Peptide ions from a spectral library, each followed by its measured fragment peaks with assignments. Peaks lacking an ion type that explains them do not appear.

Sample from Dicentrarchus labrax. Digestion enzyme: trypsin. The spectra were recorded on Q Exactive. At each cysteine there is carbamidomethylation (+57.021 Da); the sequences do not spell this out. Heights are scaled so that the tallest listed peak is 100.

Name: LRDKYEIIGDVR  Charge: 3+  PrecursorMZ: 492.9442
-----
102.055 <7> Imm-E
112.087 <5> Imm-R-NH3
136.076 <50> Imm-Y
145.061 <11> int. GD-CO
158.093 <5> y1-NH3
173.056 <17> int. GD
175.119 <24> y1
199.180 <15> int. II-CO
227.175 <8> int. II
257.161 <5> b4++
274.187 <100> y2
329.687 <12> b5-H2O++
371.202 <5> y3-H2O
372.189 <4> y3-NH3
385.218 <8> b3
446.233 <22> y4
513.314 <7> b4
559.319 <32> y5
648.383 <6> a5
672.402 <15> y6
676.373 <6> b5
777.426 <5> a6
805.421 <21> b6
918.497 <5> b7
-----
Certainty: 99%